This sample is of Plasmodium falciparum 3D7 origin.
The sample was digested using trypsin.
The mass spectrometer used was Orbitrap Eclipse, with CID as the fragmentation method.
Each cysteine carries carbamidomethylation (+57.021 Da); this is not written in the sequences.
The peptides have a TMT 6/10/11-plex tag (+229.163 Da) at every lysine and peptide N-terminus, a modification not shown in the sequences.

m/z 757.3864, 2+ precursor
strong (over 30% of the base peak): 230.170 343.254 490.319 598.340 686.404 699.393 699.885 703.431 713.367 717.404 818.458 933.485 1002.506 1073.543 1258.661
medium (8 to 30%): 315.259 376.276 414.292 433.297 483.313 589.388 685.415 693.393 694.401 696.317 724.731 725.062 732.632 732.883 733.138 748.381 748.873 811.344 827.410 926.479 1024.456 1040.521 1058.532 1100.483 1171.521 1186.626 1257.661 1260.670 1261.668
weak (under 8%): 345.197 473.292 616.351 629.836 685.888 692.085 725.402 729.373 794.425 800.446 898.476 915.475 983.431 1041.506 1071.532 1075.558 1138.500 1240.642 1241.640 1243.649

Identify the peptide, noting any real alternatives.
{"IAS[+79.9663]DDNVNK": "99%"}

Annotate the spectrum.
376.28 y1, 490.32 y2, 589.39 y3, 703.43 y4, 818.46 y5, 933.49 y6, 1100.48 y7, 1171.52 y8, 343.25 b1, 414.29 b2, 696.32 b4, 811.34 b5, 1024.46 b7, 1138.50 b8, 473.29 y2-NH3, 685.42 y4-H2O, 686.40 y4-NH3, 800.45 y5-H2O, 915.48 y6-H2O, 1002.51 y7-H3PO4, 1073.54 y8-H3PO4, 483.31 b3-H3PO4, 598.34 b4-H3PO4, 713.37 b5-H3PO4, 827.41 b6-H3PO4, 926.48 b7-H3PO4, 1040.52 b8-H3PO4, 315.26 a1, 748.38 precursor-H2O²⁺, 748.87 precursor-NH3²⁺, 230.17 whole tag